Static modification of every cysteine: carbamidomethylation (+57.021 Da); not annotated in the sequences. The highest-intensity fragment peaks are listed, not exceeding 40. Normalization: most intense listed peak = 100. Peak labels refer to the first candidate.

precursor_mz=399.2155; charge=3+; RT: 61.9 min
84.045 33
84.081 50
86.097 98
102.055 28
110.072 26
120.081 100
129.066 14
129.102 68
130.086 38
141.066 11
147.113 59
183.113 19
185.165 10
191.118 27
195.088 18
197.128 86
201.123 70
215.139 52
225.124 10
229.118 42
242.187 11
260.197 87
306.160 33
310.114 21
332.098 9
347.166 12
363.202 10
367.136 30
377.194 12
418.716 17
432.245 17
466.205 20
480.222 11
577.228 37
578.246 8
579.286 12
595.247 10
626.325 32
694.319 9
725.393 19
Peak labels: 147.11 = y1, 260.20 = y2, 432.25 = y4, 626.33 = y6, 725.39 = y7, 363.20 = y7^2, 129.10 = y1-H2O, 130.09 = y1-NH3, 242.19 = y2-H2O, 418.72 = y8-H2O^2, 225.12 = b2-H2O, 102.06 = a1, 215.14 = a2, 310.11 = internal HGD, 367.14 = internal GHGD, 84.05 = imm E-H2O, 84.08 = imm K-NH3, 86.10 = imm L/I, 110.07 = imm H
Ranking:
1. ELVEVGHGDLK, probability 99%
Formula: C52H86N14O18
Error: +0.2 ppm
Explained intensity: 55%
Bond coverage: 5 of 10
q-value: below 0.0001
Measured neutral mass: 1194.625 Da

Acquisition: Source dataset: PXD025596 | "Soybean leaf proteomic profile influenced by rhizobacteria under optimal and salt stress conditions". Sample: Glycine max. Sample conditions: material: leaf; setting: growth chamber, vermiculite; time: 28 days after planting. The digestion used trypsin. Instrument for these spectra: Q Exactive HF.